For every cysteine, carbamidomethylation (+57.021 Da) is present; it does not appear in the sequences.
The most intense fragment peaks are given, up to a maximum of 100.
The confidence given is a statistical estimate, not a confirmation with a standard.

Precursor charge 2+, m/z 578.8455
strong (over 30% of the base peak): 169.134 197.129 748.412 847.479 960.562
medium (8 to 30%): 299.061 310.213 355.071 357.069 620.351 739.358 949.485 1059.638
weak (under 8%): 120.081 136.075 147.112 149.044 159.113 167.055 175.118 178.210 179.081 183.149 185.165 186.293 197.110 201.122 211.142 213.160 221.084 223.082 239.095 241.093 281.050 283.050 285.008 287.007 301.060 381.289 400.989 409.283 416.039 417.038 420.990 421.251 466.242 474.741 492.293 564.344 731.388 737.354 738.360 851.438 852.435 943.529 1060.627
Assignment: PVLVQQAFVR
ID confidence: 0.99
Other candidates: n/a
Mods: none; Calculated mass: 1155.6764 Da; Precursor mass error: +0.0 ppm; Intensity explained: 69%; Observed mass: 1155.676 Da; Residues whose order the peaks leave open: F8-V9
Explained peaks:
- y1 +R, 175.12
- y3 +FV, 421.25
- y4 +A, 492.29
- y5 +Q, 620.35
- y6 +Q, 748.41
- y7 +V, 847.48
- y8 +L, 960.56
- y9 +V, 1059.64
- b2 +PV, 197.13
- b3 +L, 310.21
- b4 +V, 409.28
- y6-NH3, 731.39
- y8-NH3, 943.53
- a2, 169.13
- a4, 381.29
- internal VL-CO, 185.17
- internal VL, 213.16
- immonium F, 120.08

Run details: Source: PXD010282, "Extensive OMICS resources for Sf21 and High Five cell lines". The study covers Spodoptera frugiperda and Trichoplusia ni. Cleavage enzyme: trypsin. Fragment m/z values are singly charged equivalents where a charge could be assigned, and as recorded otherwise.